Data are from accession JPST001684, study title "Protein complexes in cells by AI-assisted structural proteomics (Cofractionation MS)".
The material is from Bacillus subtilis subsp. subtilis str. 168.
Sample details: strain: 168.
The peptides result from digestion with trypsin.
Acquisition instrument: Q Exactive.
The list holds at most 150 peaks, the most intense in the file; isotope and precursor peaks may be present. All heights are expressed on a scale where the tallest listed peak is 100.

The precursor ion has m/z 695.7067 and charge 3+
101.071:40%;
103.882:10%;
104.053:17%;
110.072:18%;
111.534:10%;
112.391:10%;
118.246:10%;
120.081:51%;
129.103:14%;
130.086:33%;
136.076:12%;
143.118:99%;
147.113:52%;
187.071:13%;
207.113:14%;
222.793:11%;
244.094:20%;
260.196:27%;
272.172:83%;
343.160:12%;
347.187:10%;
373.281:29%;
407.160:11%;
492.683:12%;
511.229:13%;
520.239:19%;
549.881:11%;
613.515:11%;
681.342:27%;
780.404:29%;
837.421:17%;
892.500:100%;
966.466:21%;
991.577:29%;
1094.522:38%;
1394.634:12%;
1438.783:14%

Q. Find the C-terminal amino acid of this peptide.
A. Lysine, written K.

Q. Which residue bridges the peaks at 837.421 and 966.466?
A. They sit 129.045 apart, and that matches glutamate (E) (residue mass 129.043).

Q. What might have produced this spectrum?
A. GIMLHEVGEQVDQYLLIK
Assignment confidence: almost certain
Could also be: n/a

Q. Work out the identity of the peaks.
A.
y7: 892.500
a2: 143.118
y1: 147.113
Imm-Q: 101.071
b10: 1094.522
y1-NH3: 130.086
y8: 991.577
b7: 780.404
y3: 373.281
b6: 681.342
y2: 260.196
b9: 966.466
int. DQ: 244.094
int. DQYL: 520.239
Imm-H: 110.072
Imm-M: 104.053
b8: 837.421
y1-H2O: 129.103
int. MLHE: 511.229
int. GE: 187.071
int. QVD: 343.160
Imm-Y: 136.076

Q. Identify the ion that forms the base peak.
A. The peak at m/z 892.500 is y7: the last 7 residues (DQYLLIK), charge 1+.

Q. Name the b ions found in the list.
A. b6, b7, b8, b9 and b10.

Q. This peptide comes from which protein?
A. 3'-5' exoribonuclease YhaM (yhaM, O07521), residues 4 to 21.